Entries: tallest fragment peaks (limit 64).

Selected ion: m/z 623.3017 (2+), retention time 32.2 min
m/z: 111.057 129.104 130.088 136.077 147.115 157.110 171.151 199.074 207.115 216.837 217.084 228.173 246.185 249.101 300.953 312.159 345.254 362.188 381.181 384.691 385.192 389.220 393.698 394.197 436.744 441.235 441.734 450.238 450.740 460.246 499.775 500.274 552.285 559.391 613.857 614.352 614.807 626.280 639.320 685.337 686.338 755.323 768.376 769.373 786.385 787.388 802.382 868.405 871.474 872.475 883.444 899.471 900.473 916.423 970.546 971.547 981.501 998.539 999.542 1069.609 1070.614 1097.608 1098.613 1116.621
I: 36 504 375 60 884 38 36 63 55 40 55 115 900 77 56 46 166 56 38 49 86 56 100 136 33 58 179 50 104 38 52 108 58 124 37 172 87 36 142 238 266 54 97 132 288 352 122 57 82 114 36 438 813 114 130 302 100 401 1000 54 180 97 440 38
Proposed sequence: ESINYSYNQK
Estimated confidence: 0.99
Modified residues: none | Chemical formula: C54H80N14O20 | Matched intensity: 22% | Order not shown by the fragments: E1-S2, N8-Q9
Marked peaks:
129.104  y1-H2O
130.088  y1-NH3
136.077  immonium Y
147.115  y1
199.074  b2-H2O
217.084  b2
312.159  b3-H2O
389.220  y3
552.285  y4
639.320  y5
802.382  y6
916.423  y7
Likely co-fragmented peptide: RVANEDTLVVK, charge 2, m/z 622.36; its peaks: y2 246.185, y3 345.254, y5 559.391, b6 685.337, b7 786.385, b8 899.471, b9 998.539, b10 1097.608

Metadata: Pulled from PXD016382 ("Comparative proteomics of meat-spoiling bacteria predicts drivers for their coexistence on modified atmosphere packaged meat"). Recorded for this sample: material: bacterial cells; medium: meat simulation medium; time: exponential growth phase. Cleaved with trypsin. Instrument = Q Exactive HF-X; fragmentation = HCD.